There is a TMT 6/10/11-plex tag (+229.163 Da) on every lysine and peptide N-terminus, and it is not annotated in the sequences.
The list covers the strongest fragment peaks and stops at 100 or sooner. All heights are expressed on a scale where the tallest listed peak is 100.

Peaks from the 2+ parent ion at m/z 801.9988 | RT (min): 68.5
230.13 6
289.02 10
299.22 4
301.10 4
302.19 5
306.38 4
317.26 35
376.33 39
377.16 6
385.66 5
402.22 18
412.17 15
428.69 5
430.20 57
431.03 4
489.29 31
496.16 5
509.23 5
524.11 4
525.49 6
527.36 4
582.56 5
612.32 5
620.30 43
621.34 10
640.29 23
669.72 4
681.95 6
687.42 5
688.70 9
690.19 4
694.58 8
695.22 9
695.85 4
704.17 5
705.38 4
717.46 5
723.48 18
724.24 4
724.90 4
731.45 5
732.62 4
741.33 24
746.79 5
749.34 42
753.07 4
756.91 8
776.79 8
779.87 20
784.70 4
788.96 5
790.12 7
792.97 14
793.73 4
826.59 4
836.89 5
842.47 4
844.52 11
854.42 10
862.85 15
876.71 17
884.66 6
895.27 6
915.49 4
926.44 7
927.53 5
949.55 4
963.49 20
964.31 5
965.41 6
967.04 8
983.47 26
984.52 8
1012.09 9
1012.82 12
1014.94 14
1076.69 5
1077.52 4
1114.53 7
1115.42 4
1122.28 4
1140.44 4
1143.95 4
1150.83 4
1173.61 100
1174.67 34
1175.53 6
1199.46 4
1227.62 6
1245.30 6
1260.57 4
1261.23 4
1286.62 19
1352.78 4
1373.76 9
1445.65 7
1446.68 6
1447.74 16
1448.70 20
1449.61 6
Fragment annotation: y1 +K at 376.33, y2 +L at 489.29, y3 +M at 620.30, y4 +E at 749.34, y6 +TI at 963.49, y7 +I at 1076.69, y8 +P at 1173.61, y9 +L at 1286.62, b1 +S at 317.26, b2 +L at 430.20, b3 +P at 527.36, b4 +I at 640.29, b5 +T at 741.33, b6 +I at 854.42, b7 +E at 983.47, b8 +M at 1114.53, b9 +L at 1227.62, y5-H2O at 844.52, b2-H2O at 412.17, b3-H2O at 509.23, b5-H2O at 723.48, b7-H2O at 965.41, a1 at 289.02, a2 at 402.22, a4 at 612.32, precursor-H2O^2 at 792.97, y1 iso1 at 377.16, b2 iso1 at 431.03, y3 iso1 at 621.34, y6 iso1 at 964.31, b7 iso1 at 984.52, y7 iso1 at 1077.52, b8 iso1 at 1115.42, y8 iso1 at 1174.67
Candidate: SLPITIEMLK - 0.99
Chemical formula: C68[13C]8H133N13[15N]2O19S; Calculated monoisotopic mass: 1601.9832 Da; Matched intensity: 61%; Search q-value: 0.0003; Observed mass: 1601.983 Da; Residues the ladder does not order: none

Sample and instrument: The origin of the sample is Homo sapiens. The sample: strain: HEK293T; material: cells; extract: streptavidin pull-down of biotinylated proteins; mixed conditions: BioID2 alone, BioID2-polyGP, -polyGA, -polyPA, -polyGR, -polyPR, pools. Protease for the digest: trypsin. MS instrument: Orbitrap Fusion Lumos | fragmentation: CID. Expect fragment mass errors of up to 0.5 m/z.